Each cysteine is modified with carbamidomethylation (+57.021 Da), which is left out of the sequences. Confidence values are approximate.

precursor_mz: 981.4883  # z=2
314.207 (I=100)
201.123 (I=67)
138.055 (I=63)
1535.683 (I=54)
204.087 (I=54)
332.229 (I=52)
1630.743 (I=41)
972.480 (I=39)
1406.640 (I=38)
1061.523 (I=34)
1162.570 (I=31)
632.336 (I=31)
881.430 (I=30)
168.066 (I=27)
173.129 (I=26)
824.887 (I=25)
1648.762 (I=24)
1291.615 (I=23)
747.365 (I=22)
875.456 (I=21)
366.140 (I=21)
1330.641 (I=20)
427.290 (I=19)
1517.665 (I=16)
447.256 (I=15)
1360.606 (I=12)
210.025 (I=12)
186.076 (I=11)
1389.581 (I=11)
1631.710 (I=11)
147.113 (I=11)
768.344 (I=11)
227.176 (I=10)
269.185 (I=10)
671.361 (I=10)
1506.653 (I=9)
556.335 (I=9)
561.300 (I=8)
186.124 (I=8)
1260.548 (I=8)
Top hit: SLLLEDETGEKDANDGKK
How sure: 99%
Not ruled out: none found
Modified residues: none | Calculated monoisotopic mass: 1960.9589 Da | Precursor error: +1.6 ppm | Share of listed intensity explained: 76%
Peak labels: 147.113 y(1) | 332.229 y(3) | 447.256 y(4) | 561.300 y(5) | 632.336 y(6) | 747.365 y(7) | 875.456 y(8) | 1061.523 y(10) | 1162.570 y(11) | 1291.615 y(12) | 1406.640 y(13) | 1535.683 y(14) | 768.344 y(14)^2 | 1648.762 y(15) | 824.887 y(15)^2 | 881.430 y(16)^2 | 201.123 b(2) | 314.207 b(3) | 427.290 b(4) | 556.335 b(5) | 671.361 b(6) | 1330.641 b(12) | 1630.743 b(15) | 1517.665 y(14)-18 | 173.129 a(2) | 972.480 prec-18^2 | 186.124 GK internal | 227.176 LL internal

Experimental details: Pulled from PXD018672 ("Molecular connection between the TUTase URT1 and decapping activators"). The sample was sourced from Arabidopsis thaliana. Proteolytic enzyme: trypsin.